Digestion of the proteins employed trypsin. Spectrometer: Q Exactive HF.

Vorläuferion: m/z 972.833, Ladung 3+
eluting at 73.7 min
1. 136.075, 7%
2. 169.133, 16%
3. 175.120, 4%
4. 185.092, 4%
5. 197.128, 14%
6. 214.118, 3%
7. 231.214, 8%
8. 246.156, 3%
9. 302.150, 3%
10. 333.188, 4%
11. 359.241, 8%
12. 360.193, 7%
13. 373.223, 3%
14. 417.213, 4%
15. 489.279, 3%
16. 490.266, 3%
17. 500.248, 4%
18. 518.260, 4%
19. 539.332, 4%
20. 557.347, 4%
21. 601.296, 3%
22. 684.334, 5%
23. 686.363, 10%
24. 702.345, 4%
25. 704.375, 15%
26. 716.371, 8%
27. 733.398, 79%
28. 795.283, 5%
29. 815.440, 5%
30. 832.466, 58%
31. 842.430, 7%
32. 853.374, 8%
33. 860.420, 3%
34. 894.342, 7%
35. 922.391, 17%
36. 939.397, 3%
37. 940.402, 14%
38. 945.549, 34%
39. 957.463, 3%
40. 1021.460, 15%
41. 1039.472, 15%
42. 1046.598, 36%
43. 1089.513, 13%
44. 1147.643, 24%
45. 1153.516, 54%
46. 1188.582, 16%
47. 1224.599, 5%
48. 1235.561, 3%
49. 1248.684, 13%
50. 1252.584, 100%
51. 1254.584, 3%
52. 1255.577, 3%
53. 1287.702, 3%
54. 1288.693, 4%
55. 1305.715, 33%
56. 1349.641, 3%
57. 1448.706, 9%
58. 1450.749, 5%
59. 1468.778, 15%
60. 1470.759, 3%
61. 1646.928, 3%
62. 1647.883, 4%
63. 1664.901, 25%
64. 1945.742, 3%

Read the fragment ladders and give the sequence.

Precursor m/z 972.833 at 3+ works out to 2915.477 Da neutral mass.

Beginning at water plus a proton (19.018), read the y ions from the C-terminus:
y1 175.120: +156.102 = R
y3 333.188: +158.068 = tentatively A + S, or G + T, order unknown
y? 489.279: +156.091 = tentatively R, or G + V, order unknown
y? 733.398: +244.119 = tentatively F + P, or L/I + M, order unknown
y? 832.466: +99.068 = V
y? 945.549: +113.083 = L/I
y? 1046.598: +101.049 = T
y? 1147.643: +101.045 = T
y? 1248.684: +101.041 = T
y? 1305.715: +57.031 = G
y? 1468.778: +163.063 = Y
y? 1664.901: +196.123 = tentatively P + V, order unknown
Interval from the last y ion to the full peptide (MH+): 1251.58 = a gap of unknown composition

In the b series, reading runs from the N-terminus and begins at a proton (1.007):
b1 246.156: +245.149 = T with the terminal +144.10
b2 359.241: +113.085 = L/I
b4 557.347: +198.106 = tentatively P + T, order unknown
b5 704.375: +147.028 = M(+15.99)
b6 853.374: +148.999 = C(+45.99)
b7 940.402: +87.028 = S
b8 1039.472: +99.070 = V
b9 1153.516: +114.044 = N
b10 1252.584: +99.068 = V
b11 1349.641: +97.057 = P
b12 1448.706: +99.065 = V

These singly charged ions give only part of the sequence: (itraq4)-TL[198.106 Da]M(ox)C(mmts)SVNVPVYGTTTLV[244.119 Da][156.091 Da][158.068 Da]R. L = Leu or Ile.

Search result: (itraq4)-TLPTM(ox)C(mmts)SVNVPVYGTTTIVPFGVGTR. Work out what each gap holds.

198.106: PT, 198.100 by calculation
244.119: PF, 244.121 by calculation
156.091: GV, 156.090 by calculation
158.068: GT, 158.069 by calculation
The peptide's calculated mass is 2915.472 Da.

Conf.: very high
Ion assignments:
175.120,y1
333.188,y3
489.279,y5
733.398,y7
832.466,y8
945.549,y9
1046.598,y10
1147.643,y11
1248.684,y12
1305.715,y13
1468.778,y14
1664.901,y16
246.156,b1
359.241,b2
557.347,b4
704.375,b5
853.374,b6
940.402,b7
1039.472,b8
1153.516,b9
1252.584,b10
1349.641,b11
1448.706,b12
716.371,y7-NH3
815.440,y8-NH3
1287.702,y13-H2O
1288.693,y13-NH3
1647.883,y16-NH3
539.332,b4-H2O
686.363,b5-H2O
922.391,b7-H2O
1021.460,b8-H2O
1089.513,b9-CH4SO
1188.582,b10-CH4SO
1235.561,b10-NH3
169.133,VP-CO internal
197.128,VP internal
214.118,VN internal
302.150,PFG internal
360.193,PVY internal
417.213,PVYG internal
518.260,PVYGT internal
136.075,imm(Y)